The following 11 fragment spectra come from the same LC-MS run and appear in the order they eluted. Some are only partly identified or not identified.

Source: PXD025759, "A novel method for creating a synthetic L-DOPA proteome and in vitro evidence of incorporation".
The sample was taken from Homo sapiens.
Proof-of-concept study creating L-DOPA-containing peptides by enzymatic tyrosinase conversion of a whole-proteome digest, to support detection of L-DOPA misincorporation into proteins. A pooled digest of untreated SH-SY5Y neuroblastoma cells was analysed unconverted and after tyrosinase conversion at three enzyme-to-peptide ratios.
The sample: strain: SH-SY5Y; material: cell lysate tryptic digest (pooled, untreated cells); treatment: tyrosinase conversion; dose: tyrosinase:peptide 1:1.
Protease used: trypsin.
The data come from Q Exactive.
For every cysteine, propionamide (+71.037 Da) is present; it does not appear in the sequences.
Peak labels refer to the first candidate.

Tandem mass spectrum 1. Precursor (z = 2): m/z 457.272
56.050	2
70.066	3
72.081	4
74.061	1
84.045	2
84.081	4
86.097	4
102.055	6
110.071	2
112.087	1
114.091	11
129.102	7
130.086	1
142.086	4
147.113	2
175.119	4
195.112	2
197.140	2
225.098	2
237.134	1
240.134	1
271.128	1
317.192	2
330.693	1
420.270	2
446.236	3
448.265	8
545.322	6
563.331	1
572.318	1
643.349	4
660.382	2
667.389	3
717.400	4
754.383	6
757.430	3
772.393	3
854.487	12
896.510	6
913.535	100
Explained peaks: 175.12 (y1), 563.33 (y5), 195.11 (b2), 448.27 (b4), 545.32 (b5), 420.27 (a4), 913.54 (parent), 70.07 (imm P), 112.09 (imm R-NH3)
Best candidate: PPRPPPPR (0.70); PPRFLQR (0.10)

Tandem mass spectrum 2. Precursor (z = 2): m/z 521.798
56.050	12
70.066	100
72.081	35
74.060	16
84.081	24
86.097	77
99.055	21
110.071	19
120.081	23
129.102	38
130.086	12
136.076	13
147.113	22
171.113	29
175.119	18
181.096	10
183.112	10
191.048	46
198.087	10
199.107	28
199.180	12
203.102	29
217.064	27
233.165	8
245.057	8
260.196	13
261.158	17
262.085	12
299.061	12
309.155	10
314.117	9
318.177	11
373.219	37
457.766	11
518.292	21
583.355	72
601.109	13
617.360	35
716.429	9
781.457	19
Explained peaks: 147.11 (y1), 261.16 (y3), 318.18 (y4), 518.29 (y6), 617.36 (y7), 716.43 (y8), 457.77 (y10^2+), 129.10 (y1-H2O), 130.09 (y1-NH3), 309.16 (b4-H2O), 70.07 (imm P), 72.08 (imm V), 74.06 (imm T), 84.08 (imm K-NH3), 86.10 (imm L/I)
Best candidate: AGPTVVSIGGGK (0.99)
Mods: none
Formula: C45H79N13O15
Species: Homo sapiens

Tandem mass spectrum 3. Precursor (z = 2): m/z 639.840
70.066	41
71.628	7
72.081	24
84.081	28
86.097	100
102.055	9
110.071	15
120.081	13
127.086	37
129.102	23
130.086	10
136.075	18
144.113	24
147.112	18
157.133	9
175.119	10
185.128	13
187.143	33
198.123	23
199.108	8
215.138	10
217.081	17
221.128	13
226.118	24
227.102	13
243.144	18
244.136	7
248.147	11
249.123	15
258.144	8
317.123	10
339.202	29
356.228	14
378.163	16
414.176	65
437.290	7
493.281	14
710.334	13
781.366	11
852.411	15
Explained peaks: 147.11 (y1), 710.33 (y6), 781.37 (y7), 852.41 (y8), 243.14 (b2), 356.23 (b3), 129.10 (y1-H2O), 130.09 (y1-NH3), 258.14 (y2-H2O), 226.12 (b2-NH3), 339.20 (b3-NH3), 144.11 (a1), 157.13 (AL-CO internal), 185.13 (AL internal), 378.16 (YDV internal), 72.08 (imm V), 84.08 (imm K-NH3), 86.10 (imm L/I), 102.06 (imm E), 136.08 (imm Y)
Best candidate: K[+43.0058]ALAAAGYDVEK (0.80); [+43.0058]-KALAAAGYDVEK (0.05)

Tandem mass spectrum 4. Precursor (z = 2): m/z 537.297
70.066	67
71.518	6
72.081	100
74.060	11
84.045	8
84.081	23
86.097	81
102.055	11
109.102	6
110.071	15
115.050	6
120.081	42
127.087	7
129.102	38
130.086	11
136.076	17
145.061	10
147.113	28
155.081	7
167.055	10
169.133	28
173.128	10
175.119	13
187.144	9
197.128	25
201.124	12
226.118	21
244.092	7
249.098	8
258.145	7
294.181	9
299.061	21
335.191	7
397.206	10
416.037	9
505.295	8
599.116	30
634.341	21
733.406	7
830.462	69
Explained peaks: 147.11 (y1), 335.19 (y3), 505.30 (y5), 634.34 (y6), 733.41 (y7), 830.46 (y8), 145.06 (b1), 129.10 (y1-H2O), 130.09 (y1-NH3), 226.12 (b2-H2O), 169.13 (VP-CO internal), 173.13 (VT-CO internal), 197.13 (VP internal), 201.12 (VT internal), 397.21 (PVEA internal), 70.07 (imm P), 72.08 (imm V), 74.06 (imm T), 84.05 (imm E-H2O), 84.08 (imm K-NH3), 102.06 (imm E)
Best candidate: [+43.0058]-TVPVEAVTSK (0.90)
Mods: carbamylation on the N-terminus
Formula: C46H80N12O17
Species: Homo sapiens

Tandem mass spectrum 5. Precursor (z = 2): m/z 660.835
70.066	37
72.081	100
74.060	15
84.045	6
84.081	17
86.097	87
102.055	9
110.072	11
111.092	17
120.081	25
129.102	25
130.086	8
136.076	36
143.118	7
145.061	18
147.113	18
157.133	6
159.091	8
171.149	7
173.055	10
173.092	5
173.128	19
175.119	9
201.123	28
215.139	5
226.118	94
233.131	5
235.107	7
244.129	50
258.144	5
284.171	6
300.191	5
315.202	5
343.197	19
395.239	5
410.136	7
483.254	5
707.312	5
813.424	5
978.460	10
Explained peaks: 147.11 (y1), 284.17 (y2), 707.31 (y5), 978.46 (y8), 145.06 (b1), 244.13 (b2), 343.20 (b3), 129.10 (y1-H2O), 130.09 (y1-NH3), 813.42 (y7-CH4SO), 226.12 (b2-H2O), 483.25 (b5-H2O), 315.20 (a3), 173.13 (VT-CO internal), 201.12 (VT internal), 258.14 (VTG internal), 300.19 (VVT internal), 72.08 (imm V), 74.06 (imm T), 84.05 (imm E-H2O), 84.08 (imm K-NH3), 86.10 (imm L/I), 102.06 (imm E), 110.07 (imm H), 120.08 (imm F)
Best candidate: [+43.0058]-TVVTGIEM[+15.9949]FHK (0.90)
Mods: carbamylation on the N-terminus and oxidation on M8
Formula: C58H93N15O18S
Species: Homo sapiens

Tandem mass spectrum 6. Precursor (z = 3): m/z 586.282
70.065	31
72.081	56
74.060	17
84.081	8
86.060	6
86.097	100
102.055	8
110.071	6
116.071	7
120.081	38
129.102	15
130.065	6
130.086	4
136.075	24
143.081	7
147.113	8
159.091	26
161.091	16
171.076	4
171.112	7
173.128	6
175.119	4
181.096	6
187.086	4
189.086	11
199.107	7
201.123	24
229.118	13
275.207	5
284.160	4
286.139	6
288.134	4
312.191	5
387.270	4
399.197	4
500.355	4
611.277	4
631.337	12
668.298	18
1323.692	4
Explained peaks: 147.11 (y1), 74.06 (y1^2+), 399.20 (y3), 611.28 (y5), 668.30 (y6), 189.09 (b2), 129.10 (y1-H2O), 130.09 (y1-NH3), 171.08 (b2-H2O), 284.16 (b3-H2O), 161.09 (a2), 171.11 (LG internal), 173.13 (SL-CO internal), 201.12 (SL internal), 288.13 (TW internal), 70.07 (imm P), 84.08 (imm K-NH3), 86.10 (imm L/I), 110.07 (imm H), 159.09 (imm W)
Best candidate: TSLGTWGSWIGPDHDK (0.90)
Mods: none
Formula: C79H113N21O25
Species: Homo sapiens

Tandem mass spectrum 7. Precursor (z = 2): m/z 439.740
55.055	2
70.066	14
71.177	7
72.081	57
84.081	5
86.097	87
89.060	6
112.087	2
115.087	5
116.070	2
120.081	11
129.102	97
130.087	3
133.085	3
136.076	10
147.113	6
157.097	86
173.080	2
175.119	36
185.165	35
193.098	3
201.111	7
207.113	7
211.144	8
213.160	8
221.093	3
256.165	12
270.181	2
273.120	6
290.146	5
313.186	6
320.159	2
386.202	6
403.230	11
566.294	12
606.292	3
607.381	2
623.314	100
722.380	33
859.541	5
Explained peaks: 175.12 (y1), 290.15 (y2), 403.23 (y3), 566.29 (y4), 623.31 (y5), 722.38 (y6), 157.10 (b1), 256.17 (b2), 313.19 (b3), 273.12 (y2-NH3), 386.20 (y3-NH3), 606.29 (y5-NH3), 129.10 (a1), 193.10 (GY-CO internal), 221.09 (GY internal), 320.16 (VGY internal), 72.08 (imm V), 86.10 (imm L/I), 112.09 (imm R-NH3), 136.08 (imm Y)
Best candidate: [+43.0058]-LVGYLDR (0.90)
Mods: carbamylation on the N-terminus
Formula: C39H63N11O12
Species: Homo sapiens

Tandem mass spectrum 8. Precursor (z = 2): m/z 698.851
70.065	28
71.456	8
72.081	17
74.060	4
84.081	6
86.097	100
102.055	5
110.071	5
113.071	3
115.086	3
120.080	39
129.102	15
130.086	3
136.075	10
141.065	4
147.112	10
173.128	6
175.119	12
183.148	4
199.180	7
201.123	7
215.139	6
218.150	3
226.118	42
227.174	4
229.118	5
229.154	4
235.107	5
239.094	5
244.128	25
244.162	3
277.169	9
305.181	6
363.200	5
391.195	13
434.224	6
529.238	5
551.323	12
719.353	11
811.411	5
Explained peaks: 147.11 (y1), 218.15 (y2), 305.18 (y3), 434.22 (y4), 719.35 (y7), 244.13 (b2), 391.20 (b3), 129.10 (y1-H2O), 130.09 (y1-NH3), 201.12 (y2-NH3), 226.12 (b2-H2O), 363.20 (a3), 229.12 (EV internal), 235.11 (FS internal), 72.08 (imm V), 84.08 (imm K-NH3), 86.10 (imm L/I), 102.06 (imm E), 120.08 (imm F)
Best candidate: [+43.0058]-SLFSSIGEVESAK (0.90)
Mods: carbamylation on the N-terminus
Formula: C60H97N15O23
Species: Homo sapiens

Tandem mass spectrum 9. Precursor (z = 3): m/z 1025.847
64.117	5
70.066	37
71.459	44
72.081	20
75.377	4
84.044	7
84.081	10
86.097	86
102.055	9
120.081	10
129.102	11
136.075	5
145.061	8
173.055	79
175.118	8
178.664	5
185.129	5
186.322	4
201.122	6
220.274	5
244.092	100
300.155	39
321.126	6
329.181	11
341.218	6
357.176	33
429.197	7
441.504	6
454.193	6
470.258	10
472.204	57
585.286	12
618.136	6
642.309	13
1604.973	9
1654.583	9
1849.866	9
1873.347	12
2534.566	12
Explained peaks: 175.12 (y1), 173.06 (b1), 244.09 (b2), 357.18 (b3), 472.20 (b4), 585.29 (b5), 642.31 (b6), 454.19 (b4-H2O), 145.06 (a1), 329.18 (a3), 185.13 (AL internal), 201.12 (IS internal), 300.16 (ALD internal), 429.20 (EGIE internal), 70.07 (imm P), 84.04 (imm E-H2O), 86.10 (imm L/I), 102.06 (imm E)
Best candidate: [+43.0058]-EALDLGITGPEGIEISRPEELEAEATHR (0.40)

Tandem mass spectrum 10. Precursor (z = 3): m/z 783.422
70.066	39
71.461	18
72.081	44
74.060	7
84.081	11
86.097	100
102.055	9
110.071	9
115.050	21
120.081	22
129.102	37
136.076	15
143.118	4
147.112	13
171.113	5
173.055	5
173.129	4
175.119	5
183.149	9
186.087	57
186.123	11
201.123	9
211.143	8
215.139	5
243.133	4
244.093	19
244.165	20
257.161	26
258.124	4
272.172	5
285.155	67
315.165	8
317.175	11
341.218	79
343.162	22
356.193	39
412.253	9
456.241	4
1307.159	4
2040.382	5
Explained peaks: 147.11 (y1), 74.06 (y1^2+), 244.17 (y2), 341.22 (y3), 171.11 (y3^2+), 412.25 (y4), 115.05 (b1), 186.09 (b2), 285.16 (b3), 356.19 (b4), 129.10 (y1-H2O), 257.16 (a3), 173.13 (LS-CO internal), 183.15 (PL-CO internal), 186.12 (GK internal), 201.12 (LS internal), 211.14 (PL internal), 215.14 (IE-CO internal), 243.13 (IE internal), 258.12 (AW internal), 70.07 (imm P), 72.08 (imm V), 84.08 (imm K-NH3), 86.10 (imm L/I), 102.06 (imm E)
Best candidate: [+43.0058]-AAVAWEAGKPLSIEEIEVAPPK (0.40)

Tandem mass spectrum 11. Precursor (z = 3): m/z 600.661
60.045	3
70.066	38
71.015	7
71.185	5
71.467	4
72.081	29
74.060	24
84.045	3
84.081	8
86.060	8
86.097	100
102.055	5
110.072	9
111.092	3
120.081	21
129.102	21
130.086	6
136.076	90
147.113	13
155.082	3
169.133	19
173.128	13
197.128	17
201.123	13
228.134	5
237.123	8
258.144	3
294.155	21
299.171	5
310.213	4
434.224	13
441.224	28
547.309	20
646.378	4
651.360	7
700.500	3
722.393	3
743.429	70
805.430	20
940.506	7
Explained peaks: 147.11 (y1), 74.06 (y1^2+), 434.22 (y4), 547.31 (y5), 646.38 (y6), 743.43 (y7), 294.16 (b2), 441.22 (b3), 651.36 (b5), 722.39 (b6), 130.09 (y1-NH3), 258.14 (y2-H2O), 805.43 (b7-H2O), 129.10 (a1), 169.13 (PV-CO internal), 173.13 (IS-CO internal), 197.13 (PV internal), 201.12 (IS internal), 310.21 (PVI internal), 60.05 (imm S), 70.07 (imm P), 72.08 (imm V), 84.05 (imm E-H2O), 84.08 (imm K-NH3), 86.10 (imm L/I), 102.06 (imm E), 110.07 (imm H), 120.08 (imm F), 136.08 (imm Y)
Best candidate: [+43.0058]-IHFPLATYAPVISAEK (0.85)
Mods: carbamylation on the N-terminus
Formula: C85H130N20O23